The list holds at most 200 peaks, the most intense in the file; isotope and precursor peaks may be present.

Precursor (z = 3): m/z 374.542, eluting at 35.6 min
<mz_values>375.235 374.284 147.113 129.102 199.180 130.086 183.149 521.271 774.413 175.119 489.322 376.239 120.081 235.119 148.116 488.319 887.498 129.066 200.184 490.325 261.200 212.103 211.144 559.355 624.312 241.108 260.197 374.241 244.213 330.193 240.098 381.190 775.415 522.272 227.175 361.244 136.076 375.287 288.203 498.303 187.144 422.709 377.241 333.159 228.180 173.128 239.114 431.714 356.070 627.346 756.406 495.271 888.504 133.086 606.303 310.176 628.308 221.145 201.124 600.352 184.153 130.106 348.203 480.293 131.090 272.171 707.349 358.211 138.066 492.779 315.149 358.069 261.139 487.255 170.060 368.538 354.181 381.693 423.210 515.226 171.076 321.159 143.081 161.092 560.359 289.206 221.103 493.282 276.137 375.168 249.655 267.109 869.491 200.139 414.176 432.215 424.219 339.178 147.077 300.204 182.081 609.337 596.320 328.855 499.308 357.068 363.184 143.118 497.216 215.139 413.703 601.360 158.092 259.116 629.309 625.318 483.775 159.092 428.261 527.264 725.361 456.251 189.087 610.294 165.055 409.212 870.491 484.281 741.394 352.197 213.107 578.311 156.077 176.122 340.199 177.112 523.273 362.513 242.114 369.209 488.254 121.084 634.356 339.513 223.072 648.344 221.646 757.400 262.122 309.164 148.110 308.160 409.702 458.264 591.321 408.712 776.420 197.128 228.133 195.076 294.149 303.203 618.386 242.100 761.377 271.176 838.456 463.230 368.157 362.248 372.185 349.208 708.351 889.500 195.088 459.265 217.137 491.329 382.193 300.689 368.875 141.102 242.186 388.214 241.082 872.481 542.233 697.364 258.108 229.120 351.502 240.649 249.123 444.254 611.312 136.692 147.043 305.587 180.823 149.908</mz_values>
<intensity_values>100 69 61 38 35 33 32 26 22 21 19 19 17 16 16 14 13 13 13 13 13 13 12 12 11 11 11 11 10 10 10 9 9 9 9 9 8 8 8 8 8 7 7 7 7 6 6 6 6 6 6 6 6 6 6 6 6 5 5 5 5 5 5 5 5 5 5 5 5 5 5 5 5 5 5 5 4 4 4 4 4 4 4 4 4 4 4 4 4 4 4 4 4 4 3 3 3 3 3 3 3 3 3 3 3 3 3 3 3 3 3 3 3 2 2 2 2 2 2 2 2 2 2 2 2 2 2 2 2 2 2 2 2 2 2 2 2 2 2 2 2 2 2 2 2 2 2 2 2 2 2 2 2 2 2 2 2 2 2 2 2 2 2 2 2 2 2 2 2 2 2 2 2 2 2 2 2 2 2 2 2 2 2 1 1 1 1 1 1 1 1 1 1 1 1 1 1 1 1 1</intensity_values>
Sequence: HPLFEHTLK, firm, 99%
Mods: none
Explained intensity: 35%
Bond coverage: 8 of 8
Protein's organism: Entamoeba histolytica
Residues the ladder does not order: none
Peak identities:
imm F	120.081
imm F 13C	121.084
y1-H2O	129.102
y1-NH3	130.086
y1-H2O 13C	130.106
y1-NH3 13C	131.090
y1	147.113
y1 13C	148.116
b2	235.119
y4-H2O²⁺	240.649
y2-H2O	242.186
y4²⁺	249.655
y2	260.197
y8³⁺	328.855
b3-H2O	330.193
b3	348.203
b3 13C	349.208
HTL internal	352.197
PLF internal	358.211
y3	361.244
y3 13C	362.248
EHT internal	368.157
precursor-H2O³⁺	368.538
precursor-H2O³⁺ 13C	368.875
precursor-H2O³⁺ 13C2	369.209
b6-H2O²⁺	372.185
b6²⁺	381.190
b6²⁺ 13C	381.693
b6²⁺ 13C2	382.193
FEH internal	414.176
b7-H2O²⁺	422.709
b7-H2O²⁺ 13C	423.210
b7²⁺	431.714
b7²⁺ 13C	432.215
y7²⁺	444.254
y4-H2O	480.293
y8-H2O²⁺	483.775
y8-H2O²⁺ 13C	484.281
PLFE internal	487.255
PLFE internal 13C	488.254
y8²⁺	492.779
y8²⁺ 13C	493.282
b4	495.271
y4	498.303
y4 13C	499.308
FEHT internal	515.226
LFEH internal	527.264
a5	596.320
b5-H2O	606.303
y5-H2O	609.337
b5	624.312
b5 13C	625.318
y5	627.346
PLFEHT internal	725.361
y6-H2O	756.406
b6	761.377
y6	774.413
y6 13C	775.415
y6 13C2	776.420
y7-H2O	869.491
y7-H2O 13C	870.491
y7	887.498
y7 13C	888.504
y7 13C2	889.500

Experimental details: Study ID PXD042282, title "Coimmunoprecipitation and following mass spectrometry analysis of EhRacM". Taxonomy: Entamoeba histolytica HM-1:IMSS. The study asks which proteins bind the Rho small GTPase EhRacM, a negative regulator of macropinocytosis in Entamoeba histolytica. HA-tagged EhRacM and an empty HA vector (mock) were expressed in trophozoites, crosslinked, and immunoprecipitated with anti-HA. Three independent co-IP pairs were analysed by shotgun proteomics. Conditions of this sample: strain: HM-1:IMSS; material: trophozoites; genotype: empty vector (pEhEx-HA mock); treatment: DSP crosslinking; medium: BIS medium; extract: anti-HA co-immunoprecipitation eluate. Proteins were cut into peptides with trypsin. Analysis was carried out on Orbitrap Fusion Lumos.